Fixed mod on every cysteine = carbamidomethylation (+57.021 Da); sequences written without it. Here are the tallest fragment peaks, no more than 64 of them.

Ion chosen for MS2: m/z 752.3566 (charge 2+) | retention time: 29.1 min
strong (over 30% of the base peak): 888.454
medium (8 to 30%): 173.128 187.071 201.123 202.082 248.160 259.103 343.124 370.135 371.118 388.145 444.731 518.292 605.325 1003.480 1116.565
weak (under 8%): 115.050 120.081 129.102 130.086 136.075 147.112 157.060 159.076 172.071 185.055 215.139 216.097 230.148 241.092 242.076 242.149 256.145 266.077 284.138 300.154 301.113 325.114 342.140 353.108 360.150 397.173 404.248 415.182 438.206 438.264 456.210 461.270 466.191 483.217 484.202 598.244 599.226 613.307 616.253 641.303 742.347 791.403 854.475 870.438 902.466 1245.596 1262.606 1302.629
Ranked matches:
1) SNGELDPWSGGGVTK, probability 99%
Modified residues: none | Calculated monoisotopic mass: 1502.7001 Da | Error: -1.0 ppm | Share of listed intensity explained: 82% | Bond coverage: 12 of 14 | Organism: Homo sapiens | Order not fixed by the main ion series: S1-N2, G12-V13
Annotation:
ion	m/z
y1	147.112
y2	248.160
y4	404.248
y5	461.270
y6	518.292
y7	605.325
y8	791.403
y9	888.454
y9++	444.731
y10	1003.480
y11	1116.565
y12	1245.596
y13	1302.629
b2	202.082
b3	259.103
b4	388.145
b6	616.253
y1-H2O	129.102
y1-NH3	130.086
y2-H2O	230.148
y9-H2O	870.438
b2-NH3	185.055
b3-H2O	241.092
b3-NH3	242.076
b4-H2O	370.135
b4-NH3	371.118
b5-H2O	483.217
b5-NH3	484.202
b6-H2O	598.244
b6-NH3	599.226
a4	360.150
int GG	115.050
int GE-CO	159.076
int NG	172.071
int VT-CO	173.128
int GE	187.071
int VT	201.123
int PW-CO	256.145
int PW	284.138
int GEL	300.154
int NGE	301.113
int GELD	415.182

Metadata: Species of origin: Homo sapiens. Fragmentation = HCD.